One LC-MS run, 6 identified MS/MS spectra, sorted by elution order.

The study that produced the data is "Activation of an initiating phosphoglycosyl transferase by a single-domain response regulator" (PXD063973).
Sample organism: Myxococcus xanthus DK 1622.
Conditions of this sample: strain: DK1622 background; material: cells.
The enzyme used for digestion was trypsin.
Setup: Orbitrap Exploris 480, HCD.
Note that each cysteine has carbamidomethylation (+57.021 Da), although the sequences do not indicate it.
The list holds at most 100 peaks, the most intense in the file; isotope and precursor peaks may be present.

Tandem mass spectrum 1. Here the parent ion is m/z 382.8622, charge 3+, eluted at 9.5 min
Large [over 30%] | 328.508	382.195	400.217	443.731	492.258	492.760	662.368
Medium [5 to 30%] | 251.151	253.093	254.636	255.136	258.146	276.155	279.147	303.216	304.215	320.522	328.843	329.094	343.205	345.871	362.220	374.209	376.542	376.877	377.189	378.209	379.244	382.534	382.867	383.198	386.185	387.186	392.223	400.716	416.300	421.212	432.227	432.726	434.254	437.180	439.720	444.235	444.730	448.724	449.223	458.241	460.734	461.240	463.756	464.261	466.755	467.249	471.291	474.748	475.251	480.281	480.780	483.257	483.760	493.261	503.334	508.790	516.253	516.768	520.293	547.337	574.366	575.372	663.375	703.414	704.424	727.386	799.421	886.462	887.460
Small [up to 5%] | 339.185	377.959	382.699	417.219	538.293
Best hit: YPSHDIMKR
Confidence: 99%
PTMs: none
Precursor mass error: -0.3 ppm
Species: Myxococcus xanthus
Annotated peaks:
* 253.093 = HD internal
* 303.216 = y2+
* 328.508 = y8+++
* 328.843 = y8+++ isotope
* 377.189 = precursor-NH3+++
* 400.217 = y6++
* 400.716 = y6++ isotope
* 434.254 = y3+
* 437.180 = PSHD internal
* 443.731 = y7++
* 444.235 = y7++ isotope
* 483.257 = y8-H2O++
* 483.760 = y8-H2O++ isotope
* 492.258 = y8++
* 492.760 = y8++ isotope
* 493.261 = y8++ 2nd isotope
* 547.337 = y4+
* 662.368 = y5+
* 663.375 = y5+ isotope
* 799.421 = y6+
* 886.462 = y7+
* 887.460 = y7+ isotope
Probable second peptide in the scan: KHIVQGCEASLKR, charge 4, m/z 382.21; its peaks: b3+ 379.244, y3+ 416.300, y4+ 503.334, y5+ 574.366, y6+ 703.414

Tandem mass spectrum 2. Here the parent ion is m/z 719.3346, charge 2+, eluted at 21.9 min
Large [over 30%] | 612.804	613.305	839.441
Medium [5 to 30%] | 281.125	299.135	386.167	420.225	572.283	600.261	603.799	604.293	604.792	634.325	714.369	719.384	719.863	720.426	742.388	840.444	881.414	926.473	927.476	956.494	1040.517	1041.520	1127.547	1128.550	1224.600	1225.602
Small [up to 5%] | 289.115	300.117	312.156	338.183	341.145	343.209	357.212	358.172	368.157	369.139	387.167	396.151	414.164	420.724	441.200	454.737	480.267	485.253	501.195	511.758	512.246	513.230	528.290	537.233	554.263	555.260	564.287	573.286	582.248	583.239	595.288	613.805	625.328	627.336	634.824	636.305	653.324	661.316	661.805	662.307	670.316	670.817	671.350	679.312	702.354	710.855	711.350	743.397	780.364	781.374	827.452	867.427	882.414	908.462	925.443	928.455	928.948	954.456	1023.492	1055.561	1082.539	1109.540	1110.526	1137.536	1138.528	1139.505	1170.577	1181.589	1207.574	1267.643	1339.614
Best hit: DVDNLTTDFNQR
Confidence: 90%
PTMs: none
Precursor mass error: +1.0 ppm
Species: Myxococcus xanthus
Annotated peaks:
* 564.287 = y4+
* 661.316 = y5-H2O+
* 679.312 = y5+
* 780.364 = y6+
* 781.374 = y6+ isotope
* 881.414 = y7+
* 882.414 = y7+ isotope

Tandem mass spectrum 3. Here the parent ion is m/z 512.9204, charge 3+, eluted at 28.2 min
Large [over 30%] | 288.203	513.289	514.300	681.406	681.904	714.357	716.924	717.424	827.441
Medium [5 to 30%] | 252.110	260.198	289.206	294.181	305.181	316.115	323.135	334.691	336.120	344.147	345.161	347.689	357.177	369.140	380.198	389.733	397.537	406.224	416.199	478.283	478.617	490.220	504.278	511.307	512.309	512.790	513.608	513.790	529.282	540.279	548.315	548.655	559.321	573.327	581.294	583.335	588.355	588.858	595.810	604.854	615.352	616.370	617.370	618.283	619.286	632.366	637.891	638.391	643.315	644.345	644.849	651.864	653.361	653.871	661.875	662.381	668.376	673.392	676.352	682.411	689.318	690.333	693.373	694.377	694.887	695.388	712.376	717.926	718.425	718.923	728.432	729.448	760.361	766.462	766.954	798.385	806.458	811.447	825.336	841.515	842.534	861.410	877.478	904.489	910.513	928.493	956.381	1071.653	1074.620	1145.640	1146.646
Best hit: ACLAIFTAAQEDAR
Confidence: 90%
PTMs: only the fixed ones
Precursor mass error: -0.6 ppm
Species: Myxococcus xanthus
Annotated peaks:
* 345.161 = b3+
* 416.199 = b4+
* 529.282 = b5+
* 618.283 = y5+
* 619.286 = y5+ isotope
* 644.345 = y12-H2O++
* 644.849 = y12-H2O++ isotope
* 676.352 = b6+
* 689.318 = y6+
* 760.361 = y7+
* 861.410 = y8+
Probable second peptide in the scan: VINHTQLINELLK, charge 3, m/z 512.30; its peaks: y2+ 260.198, y5+ 616.370, b6+ 693.373, y6+ 729.448, b7+ 806.458, y7+ 842.534

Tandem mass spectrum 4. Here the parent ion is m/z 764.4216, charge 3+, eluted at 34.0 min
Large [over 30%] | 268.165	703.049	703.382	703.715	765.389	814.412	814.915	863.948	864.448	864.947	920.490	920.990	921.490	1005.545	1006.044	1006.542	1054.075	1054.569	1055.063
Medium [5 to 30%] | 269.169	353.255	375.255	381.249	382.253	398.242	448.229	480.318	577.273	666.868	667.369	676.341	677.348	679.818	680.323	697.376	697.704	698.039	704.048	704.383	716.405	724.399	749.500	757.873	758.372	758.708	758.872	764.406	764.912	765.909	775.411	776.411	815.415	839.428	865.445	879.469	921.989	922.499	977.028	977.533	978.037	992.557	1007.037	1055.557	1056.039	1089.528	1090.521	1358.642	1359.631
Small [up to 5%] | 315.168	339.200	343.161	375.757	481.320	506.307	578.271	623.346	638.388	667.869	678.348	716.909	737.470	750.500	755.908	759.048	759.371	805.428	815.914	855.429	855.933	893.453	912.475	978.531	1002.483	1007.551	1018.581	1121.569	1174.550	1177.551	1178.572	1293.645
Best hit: AIPGIIVLRPGDANEVVESWR
Confidence: 99%
PTMs: none
Precursor mass error: -0.2 ppm
Species: Myxococcus xanthus
Annotated peaks:
* 268.165 = IPG internal
* 269.169 = IPG internal isotope
* 339.200 = b4+
* 343.161 = NEV internal
* 381.249 = IPGI internal
* 382.253 = IPGI internal isotope
* 448.229 = y3+
* 480.318 = PGIIV internal
* 481.320 = PGIIV internal isotope
* 577.273 = y4+
* 578.271 = y4+ isotope
* 676.341 = y5+
* 677.348 = y5+ isotope
* 678.348 = y5+ 2nd isotope
* 679.818 = y12++
* 680.323 = y12++ isotope
* 703.049 = y19+++
* 703.382 = y19+++ isotope
* 703.715 = y19+++ 2nd isotope
* 704.048 = y19+++ 3rd isotope
* 757.873 = y13++
* 758.372 = y6-NH3+
* 775.411 = y6+
* 776.411 = y6+ isotope
* 814.412 = y14++
* 814.915 = y14++ isotope
* 815.415 = y14++ 2nd isotope
* 815.914 = y14++ 3rd isotope
* 855.429 = y15-NH3++
* 855.933 = y15-NH3++ isotope
* 863.948 = y15++
* 864.448 = y15++ isotope
* 864.947 = y15++ 2nd isotope
* 865.445 = y15++ 3rd isotope
* 920.490 = y16++
* 920.990 = y16++ isotope
* 921.490 = y16++ 2nd isotope
* 921.989 = y16++ 3rd isotope
* 977.028 = y17++
* 977.533 = y17++ isotope
* 978.037 = y17++ 2nd isotope
* 978.531 = y17++ 3rd isotope
* 1005.545 = y18++
* 1006.044 = y18++ isotope
* 1006.542 = y18++ 2nd isotope
* 1007.037 = y18++ 3rd isotope
* 1054.075 = y19++
* 1054.569 = y19++ isotope
* 1055.063 = y19++ 2nd isotope
* 1055.557 = y19++ 3rd isotope
* 1089.528 = y9+
* 1358.642 = y12+

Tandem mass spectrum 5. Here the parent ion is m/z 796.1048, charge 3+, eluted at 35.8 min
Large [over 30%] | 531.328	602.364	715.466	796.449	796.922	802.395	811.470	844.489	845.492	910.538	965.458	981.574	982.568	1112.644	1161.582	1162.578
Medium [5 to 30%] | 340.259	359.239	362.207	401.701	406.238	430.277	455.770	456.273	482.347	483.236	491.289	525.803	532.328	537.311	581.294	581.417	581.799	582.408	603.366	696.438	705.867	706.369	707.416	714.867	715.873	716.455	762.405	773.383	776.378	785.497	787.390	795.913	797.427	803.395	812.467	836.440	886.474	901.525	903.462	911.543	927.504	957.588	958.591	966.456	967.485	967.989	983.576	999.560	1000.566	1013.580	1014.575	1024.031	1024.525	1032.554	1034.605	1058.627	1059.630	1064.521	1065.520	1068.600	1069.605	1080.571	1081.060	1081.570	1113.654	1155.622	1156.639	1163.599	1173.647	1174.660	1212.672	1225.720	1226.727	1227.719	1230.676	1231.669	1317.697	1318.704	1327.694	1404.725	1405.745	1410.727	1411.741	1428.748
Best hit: IILIEGMDKVLPVYPDDLSQK
Confidence: 99%
PTMs: none
Precursor mass error: +2.5 ppm
Species: Myxococcus xanthus
Annotated peaks:
* 340.259 = b3+
* 362.207 = y3+
* 401.701 = y7++
* 483.236 = y8++
* 581.294 = y10++
* 581.799 = y10++ isotope
* 802.395 = y7+
* 803.395 = y7+ isotope
* 965.458 = y8+
* 966.456 = y8+ isotope
* 967.485 = y17++
* 967.989 = y17++ isotope
* 1013.580 = b9+
* 1014.575 = b9+ isotope
* 1024.031 = y18++
* 1024.525 = y18++ isotope
* 1064.521 = y9+
* 1065.520 = y9+ isotope
* 1080.571 = y19++
* 1112.644 = b10+
* 1113.654 = b10+ isotope
* 1161.582 = y10+
* 1162.578 = y10+ isotope
* 1225.720 = b11+
* 1226.727 = b11+ isotope
Probable second peptide in the scan: RVLIVDDVASSGDTLELATALAR, charge 3, m/z 795.77; its peaks: y3+ 359.239, y4+ 430.277, b4+ 482.347, y5+ 531.328, b5+ 581.417, y6+ 602.364, b6+ 696.438, b7+ 811.470, y8+ 844.489, b8+ 910.538, b9+ 981.574, y10+ 1058.627, y11+ 1173.647, y12+ 1230.676, y13+ 1317.697, b13+ 1327.694

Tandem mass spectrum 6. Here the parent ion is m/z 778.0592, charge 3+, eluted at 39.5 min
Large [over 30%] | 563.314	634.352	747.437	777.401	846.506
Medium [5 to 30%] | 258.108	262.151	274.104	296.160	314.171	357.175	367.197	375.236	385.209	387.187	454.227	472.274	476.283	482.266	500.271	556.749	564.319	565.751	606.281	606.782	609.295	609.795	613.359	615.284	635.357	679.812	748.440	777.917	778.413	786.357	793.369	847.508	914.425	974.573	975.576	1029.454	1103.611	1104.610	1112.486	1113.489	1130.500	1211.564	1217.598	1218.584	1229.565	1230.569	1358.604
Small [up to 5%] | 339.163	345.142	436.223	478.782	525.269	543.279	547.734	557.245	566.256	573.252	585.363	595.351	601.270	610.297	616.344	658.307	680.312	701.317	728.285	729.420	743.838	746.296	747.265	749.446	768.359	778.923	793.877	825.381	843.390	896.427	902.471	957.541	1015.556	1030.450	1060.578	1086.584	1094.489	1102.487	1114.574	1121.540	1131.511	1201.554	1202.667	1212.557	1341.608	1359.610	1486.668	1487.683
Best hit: EALASADQGADTVEQVIASTLSR
Confidence: 99%
PTMs: none
Precursor mass error: +0.2 ppm
Species: Myxococcus xanthus
Annotated peaks:
* 258.108 = EQ internal
* 262.151 = y2+
* 274.104 = SAD internal
* 296.160 = b3-H2O+
* 314.171 = b3+
* 345.142 = ASAD internal
* 357.175 = VEQ internal
* 367.197 = b4-H2O+
* 375.236 = y3+
* 385.209 = b4+
* 387.187 = ADTV internal
* 454.227 = b5-H2O+
* 476.283 = y4+
* 478.782 = y9-H2O++
* 525.269 = b6-H2O+
* 543.279 = b6+
* 563.314 = y5+
* 564.319 = y5+ isotope
* 616.344 = y6-H2O+
* 634.352 = y6+
* 635.357 = y6+ isotope
* 658.307 = b7+
* 729.420 = y7-H2O+
* 747.437 = y7+
* 748.440 = y7+ isotope
* 749.446 = y7+ 2nd isotope
* 768.359 = b8-H2O+
* 786.357 = b8+
* 825.381 = b9-H2O+
* 843.390 = b9+
* 846.506 = y8+
* 847.508 = y8+ isotope
* 914.425 = b10+
* 957.541 = y9-NH3+
* 974.573 = y9+
* 975.576 = y9+ isotope
* 1029.454 = b11+
* 1030.450 = b11+ isotope
* 1086.584 = y10-NH3+
* 1103.611 = y10+
* 1104.610 = y10+ isotope
* 1112.486 = b12-H2O+
* 1113.489 = b12-H2O+ isotope
* 1130.500 = b12+
* 1131.511 = b12+ isotope
* 1202.667 = y11+
* 1211.564 = b13-H2O+
* 1212.557 = b13-H2O+ isotope
* 1229.565 = b13+
* 1230.569 = b13+ isotope
* 1358.604 = b14+
* 1359.610 = b14+ isotope
* 1486.668 = b15+
* 1487.683 = b15+ isotope